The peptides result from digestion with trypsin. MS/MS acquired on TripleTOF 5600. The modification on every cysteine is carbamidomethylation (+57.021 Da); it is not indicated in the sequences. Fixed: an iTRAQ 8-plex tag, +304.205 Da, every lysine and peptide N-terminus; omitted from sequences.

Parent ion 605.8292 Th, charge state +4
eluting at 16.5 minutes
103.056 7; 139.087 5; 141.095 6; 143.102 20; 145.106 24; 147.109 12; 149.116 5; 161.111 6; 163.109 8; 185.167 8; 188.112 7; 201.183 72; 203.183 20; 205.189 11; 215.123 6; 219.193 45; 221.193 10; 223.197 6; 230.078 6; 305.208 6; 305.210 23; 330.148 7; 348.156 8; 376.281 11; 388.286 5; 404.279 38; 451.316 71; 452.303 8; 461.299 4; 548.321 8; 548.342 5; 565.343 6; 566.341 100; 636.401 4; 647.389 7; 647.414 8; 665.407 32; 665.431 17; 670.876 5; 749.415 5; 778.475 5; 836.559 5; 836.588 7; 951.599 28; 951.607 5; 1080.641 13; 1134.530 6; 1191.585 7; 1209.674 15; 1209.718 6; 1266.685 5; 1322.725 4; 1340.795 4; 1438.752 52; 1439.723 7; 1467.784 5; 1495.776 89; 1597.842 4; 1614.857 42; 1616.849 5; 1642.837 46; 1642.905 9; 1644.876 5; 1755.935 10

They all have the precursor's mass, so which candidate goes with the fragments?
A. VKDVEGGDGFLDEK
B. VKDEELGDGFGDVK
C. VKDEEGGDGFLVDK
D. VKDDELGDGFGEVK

C. Counting the matched b and y ions gives 5 for A, 8 for B, 12 for C and 4 for D.

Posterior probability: 99%
Ion assignments: y(1) at 451.316 | y(2) at 566.341 | y(3) at 665.407 | b(1) at 404.279 | b(2) at 836.588 | b(3) at 951.607 | b(4) at 1080.641 | b(5) at 1209.674 | b(6) at 1266.685 | b(8) at 1438.752 | b(9) at 1495.776 | b(10) at 1642.837 | b(11) at 1755.935 | y(2)-18 at 548.321 | y(3)-18 at 647.389 | a(1) at 376.281 | a(9) at 1467.784 | a(10) at 1614.857 | tag ion at 305.210